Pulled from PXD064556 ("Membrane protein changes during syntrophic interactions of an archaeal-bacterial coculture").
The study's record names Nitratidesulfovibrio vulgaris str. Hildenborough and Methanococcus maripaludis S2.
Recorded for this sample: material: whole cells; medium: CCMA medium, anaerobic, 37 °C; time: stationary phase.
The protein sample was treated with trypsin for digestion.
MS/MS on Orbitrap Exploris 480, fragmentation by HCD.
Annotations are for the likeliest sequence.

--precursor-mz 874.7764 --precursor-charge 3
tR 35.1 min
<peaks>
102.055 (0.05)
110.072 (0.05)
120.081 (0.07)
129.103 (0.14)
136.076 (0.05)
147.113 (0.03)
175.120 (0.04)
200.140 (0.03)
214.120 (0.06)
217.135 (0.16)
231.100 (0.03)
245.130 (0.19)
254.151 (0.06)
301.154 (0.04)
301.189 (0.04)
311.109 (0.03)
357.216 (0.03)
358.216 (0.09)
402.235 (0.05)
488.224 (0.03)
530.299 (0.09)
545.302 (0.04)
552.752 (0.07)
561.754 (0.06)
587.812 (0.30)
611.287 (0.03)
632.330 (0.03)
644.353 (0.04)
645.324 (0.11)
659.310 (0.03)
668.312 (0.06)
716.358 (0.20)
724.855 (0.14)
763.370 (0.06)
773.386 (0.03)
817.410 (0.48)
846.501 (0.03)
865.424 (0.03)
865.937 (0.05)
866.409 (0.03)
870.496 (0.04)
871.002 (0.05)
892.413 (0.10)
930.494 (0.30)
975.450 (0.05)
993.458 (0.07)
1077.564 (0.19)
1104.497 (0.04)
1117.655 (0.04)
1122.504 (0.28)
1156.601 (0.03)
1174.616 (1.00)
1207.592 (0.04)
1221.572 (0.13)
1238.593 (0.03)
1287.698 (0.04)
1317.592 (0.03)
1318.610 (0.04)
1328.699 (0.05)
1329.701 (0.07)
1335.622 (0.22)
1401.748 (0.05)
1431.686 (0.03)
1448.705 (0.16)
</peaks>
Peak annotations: y1 +K = 147.113 | y3 +GP = 301.189 | y4 +T = 402.235 | y5 +Q = 530.299 | y6 +D = 645.324 | y7 +A = 716.358 | y8 +T = 817.410 | y9 +I = 930.494 | y10 +F = 1077.564 | y11 +P = 1174.616 | y11^2 = 587.812 | y12 +L = 1287.698 | y12^2 = 644.353 | y13 +N = 1401.748 | b3 +KDL = 357.216 | b5 +ST = 545.302 | b6 +S = 632.330 | b7 +M = 763.370 | b8 +E = 892.413 | b9 +T = 993.458 | b10 +E = 1122.504 | b10^2 = 561.754 | b11 +V = 1221.572 | b11^2 = 611.287 | b12 +N = 1335.622 | b12^2 = 668.312 | b13 +L = 1448.705 | b13^2 = 724.855 | b14^2 +P = 773.386 | b23^2 = 1238.593 | y1-18 = 129.103 | y11-18 = 1156.601 | b9-18 = 975.450 | b9-18^2 = 488.224 | b10-18 = 1104.497 | b10-18^2 = 552.752 | b12-18 = 1317.592 | b12-17 = 1318.610 | b12-18^2 = 659.310 | b13-17 = 1431.686 | int VN = 214.120 | int PF-28 = 217.135 | int ET = 231.100 | int PF = 245.130 | int LPF = 358.216 | E immonium = 102.055 | F immonium = 120.081
Ranking:
1) KDLSTSMETEVNLPFITADQTGPK, 0.99
Explained intensity: 88% | Protein: Chaperone protein DnaK (dnaK, Q72DW8) | Location: 266-289 | Species: Nitratidesulfovibrio vulgaris | Observed mass: 2621.307 Da